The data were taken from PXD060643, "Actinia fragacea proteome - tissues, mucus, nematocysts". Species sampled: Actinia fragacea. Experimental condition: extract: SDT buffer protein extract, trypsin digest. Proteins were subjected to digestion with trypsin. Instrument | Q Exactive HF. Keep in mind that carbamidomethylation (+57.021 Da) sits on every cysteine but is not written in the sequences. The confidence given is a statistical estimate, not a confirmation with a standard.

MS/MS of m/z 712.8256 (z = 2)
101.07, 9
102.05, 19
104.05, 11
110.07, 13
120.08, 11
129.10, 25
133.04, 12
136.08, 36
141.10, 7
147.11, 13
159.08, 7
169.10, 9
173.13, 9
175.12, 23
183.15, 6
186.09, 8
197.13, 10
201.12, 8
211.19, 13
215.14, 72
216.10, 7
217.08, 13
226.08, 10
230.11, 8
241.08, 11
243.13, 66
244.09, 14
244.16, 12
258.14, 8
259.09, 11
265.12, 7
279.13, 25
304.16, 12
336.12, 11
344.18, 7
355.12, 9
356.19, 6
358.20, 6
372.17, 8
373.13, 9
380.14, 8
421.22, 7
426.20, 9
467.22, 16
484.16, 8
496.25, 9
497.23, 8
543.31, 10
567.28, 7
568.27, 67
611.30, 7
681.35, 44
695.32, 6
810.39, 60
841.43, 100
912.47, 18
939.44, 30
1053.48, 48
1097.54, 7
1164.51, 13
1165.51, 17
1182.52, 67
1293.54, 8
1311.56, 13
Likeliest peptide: LEENEEITYER, probability 0.90
Mods: none; Chemical formula: C60H93N15O25; Calculated monoisotopic mass: 1423.6467 Da; Error: -7.1 ppm; Explained intensity: 60%; Bond coverage: 10 of 10; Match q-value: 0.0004; Source protein: Tropomyosin-2-like (LOC116301538, A0A6P8IIC1); Observed mass: 1423.637 Da; Termini: one end was not made by the enzyme; Residues the ladder does not order: none
Fragment assignments: a2 215.14, y9 1182.52, y4 568.27, b2 243.13, y6 810.39, y8 1053.48, y5 681.35, Y immonium 136.08, y7 939.44, y1 175.12, E immonium 102.05, y9-H2O M+1 1165.51, y3 467.22, internal EN 244.09, y9-H2O 1164.51, y10 1311.56, y2 304.16, internal EE-H2O 241.08, internal EE 259.09, internal EN-H2O 226.08, internal EEN-H2O 355.12, internal EEN 373.13, b3 372.17, y10-H2O 1293.54, internal TY 265.12, a3 344.18, internal EN-CO 216.10